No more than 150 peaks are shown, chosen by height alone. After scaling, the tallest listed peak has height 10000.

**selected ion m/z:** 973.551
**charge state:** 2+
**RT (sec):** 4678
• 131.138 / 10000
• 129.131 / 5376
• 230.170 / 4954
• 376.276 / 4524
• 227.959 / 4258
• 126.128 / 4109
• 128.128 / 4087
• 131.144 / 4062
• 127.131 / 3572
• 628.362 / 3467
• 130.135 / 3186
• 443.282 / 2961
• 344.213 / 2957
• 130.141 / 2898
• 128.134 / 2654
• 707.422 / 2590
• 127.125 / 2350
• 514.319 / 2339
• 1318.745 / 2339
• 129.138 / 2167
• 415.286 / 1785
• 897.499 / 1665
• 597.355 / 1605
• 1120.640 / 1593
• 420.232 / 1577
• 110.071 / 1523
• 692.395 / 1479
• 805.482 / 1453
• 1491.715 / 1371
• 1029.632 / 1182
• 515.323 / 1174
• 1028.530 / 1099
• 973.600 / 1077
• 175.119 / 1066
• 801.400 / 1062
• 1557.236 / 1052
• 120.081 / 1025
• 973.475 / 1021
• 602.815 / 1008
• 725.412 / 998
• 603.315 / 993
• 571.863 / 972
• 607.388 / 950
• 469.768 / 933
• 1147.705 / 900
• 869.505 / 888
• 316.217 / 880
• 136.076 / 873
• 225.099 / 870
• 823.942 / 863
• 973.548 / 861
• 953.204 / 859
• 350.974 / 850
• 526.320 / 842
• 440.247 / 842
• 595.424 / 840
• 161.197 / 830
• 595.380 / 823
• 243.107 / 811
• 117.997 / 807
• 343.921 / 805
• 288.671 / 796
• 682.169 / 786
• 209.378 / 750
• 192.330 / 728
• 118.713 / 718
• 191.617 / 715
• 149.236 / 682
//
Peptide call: (+229.16)-NVANPTAMLLC(+57.02)GVK(+229.16)
Confidence: 99%
Modifications: a TMT 6/10/11-plex tag on the N-terminus, carbamidomethylation on C11 and a TMT 6/10/11-plex tag on K14; Chemical formula: C79[13C]8H150N20[15N]2O23S2; Calculated monoisotopic mass: 1945.0895 Da; Share of listed intensity explained: 66%; Cleavages seen: 11 of 13; Protein match: Isocitric dehydrogenase subunit beta (Idh3b, Q9VD58); Taxon: Drosophila melanogaster; Observed mass: 1945.087 Da; Order not fixed by the main ion series: C11-V13
Peak assignments:
376.276	y(1)+ +K(+229.16)
692.395	y(4)+ +C(+57.02)GV
805.482	y(5)+ +L
1120.640	y(8)+ +AML
1318.745	y(10)+ +PT
344.213	b(1)+ +(+229.16)-N
443.282	b(2)+ +V
514.319	b(3)+ +A
628.362	b(4)+ +N
725.412	b(5)+ +P
897.499	b(7)+ +TA
1028.530	b(8)+ +M
316.217	a(1)+
415.286	a(2)+
869.505	a(7)+
973.548	prec++
230.170	whole tag
126.128	reporter
127.125	reporter
127.131	reporter
128.128	reporter
128.134	reporter
129.131	reporter
129.138	reporter
130.135	reporter
130.141	reporter
131.138	reporter
131.144	reporter
515.323	b(3)+ isotope

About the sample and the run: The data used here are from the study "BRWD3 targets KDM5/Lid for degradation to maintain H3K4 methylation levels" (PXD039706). The analysed material came from Drosophila melanogaster. The protein sample was treated with trypsin for digestion. MS2 spectra: HCD, acquired on Orbitrap Fusion.